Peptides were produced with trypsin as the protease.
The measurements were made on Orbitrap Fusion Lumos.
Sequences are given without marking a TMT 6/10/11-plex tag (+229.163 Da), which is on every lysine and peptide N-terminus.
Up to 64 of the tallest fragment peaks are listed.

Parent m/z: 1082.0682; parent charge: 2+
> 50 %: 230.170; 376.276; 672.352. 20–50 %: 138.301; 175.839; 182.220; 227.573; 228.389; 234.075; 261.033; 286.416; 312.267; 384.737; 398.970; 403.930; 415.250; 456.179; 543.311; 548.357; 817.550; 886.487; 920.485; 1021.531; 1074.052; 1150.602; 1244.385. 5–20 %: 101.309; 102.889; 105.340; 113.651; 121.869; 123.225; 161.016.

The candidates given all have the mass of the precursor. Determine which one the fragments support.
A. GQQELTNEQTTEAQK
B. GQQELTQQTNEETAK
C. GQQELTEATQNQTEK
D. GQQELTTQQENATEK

B, namely GQQELTQQTNEETAK. A count of matched b and y ions gives 5 for A, 8 for B, 5 for C and 6 for D.

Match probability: 99%
Annotation: y1 376.28 | y3 548.36 | y6 920.49 | y7 1021.53 | b2 415.25 | b3 543.31 | b4 672.35 | b6 886.49 | tag ion 230.17